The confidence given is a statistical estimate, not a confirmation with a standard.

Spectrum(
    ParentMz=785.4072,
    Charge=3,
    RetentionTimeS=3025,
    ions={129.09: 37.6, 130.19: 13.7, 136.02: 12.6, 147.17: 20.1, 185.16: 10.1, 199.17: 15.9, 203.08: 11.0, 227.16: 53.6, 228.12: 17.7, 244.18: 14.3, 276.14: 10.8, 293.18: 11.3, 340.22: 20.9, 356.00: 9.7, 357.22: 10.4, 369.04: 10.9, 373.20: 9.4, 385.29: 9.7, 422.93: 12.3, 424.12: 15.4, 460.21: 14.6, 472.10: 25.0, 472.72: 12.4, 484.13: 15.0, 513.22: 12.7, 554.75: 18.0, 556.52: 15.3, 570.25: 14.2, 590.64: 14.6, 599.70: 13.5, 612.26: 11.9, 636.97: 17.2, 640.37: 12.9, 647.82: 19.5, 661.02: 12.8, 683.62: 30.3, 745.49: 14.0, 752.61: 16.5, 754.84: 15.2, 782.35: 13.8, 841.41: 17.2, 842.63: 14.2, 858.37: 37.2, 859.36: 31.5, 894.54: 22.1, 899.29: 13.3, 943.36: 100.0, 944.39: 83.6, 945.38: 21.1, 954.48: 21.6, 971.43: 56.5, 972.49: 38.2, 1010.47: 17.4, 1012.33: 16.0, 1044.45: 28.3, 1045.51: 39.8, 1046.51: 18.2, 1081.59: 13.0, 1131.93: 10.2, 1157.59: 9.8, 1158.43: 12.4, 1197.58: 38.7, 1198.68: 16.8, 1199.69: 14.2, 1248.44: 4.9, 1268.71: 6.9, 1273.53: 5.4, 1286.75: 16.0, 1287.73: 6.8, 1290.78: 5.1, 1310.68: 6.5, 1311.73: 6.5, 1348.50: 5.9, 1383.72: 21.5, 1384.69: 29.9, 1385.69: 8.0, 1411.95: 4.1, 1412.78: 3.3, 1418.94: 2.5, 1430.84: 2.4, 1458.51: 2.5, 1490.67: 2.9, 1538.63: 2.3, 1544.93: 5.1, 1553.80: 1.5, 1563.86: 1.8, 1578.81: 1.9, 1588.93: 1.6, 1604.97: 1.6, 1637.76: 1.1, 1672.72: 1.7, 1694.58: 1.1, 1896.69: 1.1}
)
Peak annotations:
- y1, 147.17
- y2, 276.14
- y4, 460.21
- y8, 943.36
- y8(2+), 472.10
- y9, 1044.45
- y10, 1157.59
- y12, 1383.72
- b8, 858.37
- b9, 971.43
- b11, 1197.58
- b11(2+), 599.70
- b12, 1310.68
- b14(2+), 754.84
- b15, 1637.76
- y11-H2O, 1268.71
- b6-NH3, 640.37
- b9-NH3, 954.48
- b14-H2O, 1490.67
- y1-H2O or b2(2+), 129.09
- b4-NH3 or y7(2+), 424.12
- b5 or y5-H2O, 570.25
- b8-NH3 or y15-NH3(2+), 841.41
- b9 13C, 972.49
- b11 13C, 1198.68
- b12 13C, 1311.73
Assignment: KQALESSNLPEITPEEQLAEK, probability 99%
Formula: C101H168N26O38; Mass error: -0.6 ppm; Protein's organism: Xenopus laevis; Neutral mass: 2353.200 Da; Order taken from the database: K1-N8, P10-E11, E16-Q17, L18-A19

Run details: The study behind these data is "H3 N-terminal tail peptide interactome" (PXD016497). The origin of the sample is Xenopus laevis. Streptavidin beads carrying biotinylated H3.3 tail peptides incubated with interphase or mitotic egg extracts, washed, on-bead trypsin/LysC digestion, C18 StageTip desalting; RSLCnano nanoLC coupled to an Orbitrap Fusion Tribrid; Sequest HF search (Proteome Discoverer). Recorded for this sample: material: egg extract; extract: biotinylated H3.3 N-terminal tail peptide pull-down, streptavidin beads. Proteins were proteolysed with trypsin. The technique used to fragment the peptides was HCD. Expect fragment mass errors of up to 0.5 m/z.